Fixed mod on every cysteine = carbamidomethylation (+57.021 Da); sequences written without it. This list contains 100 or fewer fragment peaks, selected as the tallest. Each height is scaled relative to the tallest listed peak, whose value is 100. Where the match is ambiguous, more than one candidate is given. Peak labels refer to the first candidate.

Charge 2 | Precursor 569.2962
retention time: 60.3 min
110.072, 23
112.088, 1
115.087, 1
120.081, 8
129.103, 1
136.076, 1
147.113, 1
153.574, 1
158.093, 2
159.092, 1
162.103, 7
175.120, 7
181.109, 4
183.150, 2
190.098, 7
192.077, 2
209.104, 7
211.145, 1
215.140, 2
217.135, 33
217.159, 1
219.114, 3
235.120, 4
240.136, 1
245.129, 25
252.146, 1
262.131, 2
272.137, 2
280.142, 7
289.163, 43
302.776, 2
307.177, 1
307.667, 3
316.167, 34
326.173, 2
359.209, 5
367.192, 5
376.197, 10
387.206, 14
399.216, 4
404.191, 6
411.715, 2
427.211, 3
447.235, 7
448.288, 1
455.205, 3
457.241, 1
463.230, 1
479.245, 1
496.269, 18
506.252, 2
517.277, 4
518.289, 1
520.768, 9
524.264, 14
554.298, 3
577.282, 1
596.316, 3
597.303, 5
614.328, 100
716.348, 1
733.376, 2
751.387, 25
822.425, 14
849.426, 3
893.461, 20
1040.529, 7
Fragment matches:
y1	175.120
y3	289.163
y4	404.191
y5	517.277
y6	614.328
y6²⁺	307.667
y7	751.387
y7²⁺	376.197
y8	822.425
y8²⁺	411.715
y9	893.461
y9²⁺	447.235
y10	1040.529
y10²⁺	520.768
b2	245.129
b3	316.167
b4	387.206
b5	524.264
b8	849.426
y1-NH3	158.093
y3-NH3	272.137
y6-H2O	596.316
y6-NH3	597.303
y7-H2O	733.376
y7-H2O²⁺	367.192
b5-H2O	506.252
a2	217.135
a4	359.209
a5	496.269
AH-CO internal	181.109
PL-CO internal	183.150
AH internal	209.104
PL internal	211.145
FA internal	219.114
HP internal	235.120
AAH internal	280.142
PLD internal	326.173
FAAH internal	427.211
HPLD internal	463.230
H immonium	110.072
R-NH3 immonium	112.088
F immonium	120.081
Hits:
  PFAAHPLDGGR, secure, 99%
Calculated monoisotopic mass: 1136.5727 Da
Matched intensity: 91%
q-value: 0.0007
Measured neutral mass: 1136.578 Da
Termini: one end was not made by the enzyme

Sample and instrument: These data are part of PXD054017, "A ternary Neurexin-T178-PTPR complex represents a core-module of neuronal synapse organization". Species listed for the study: Mus musculus and Rattus norvegicus. The enzyme used for digestion was trypsin. Which fragmentation method? HCD.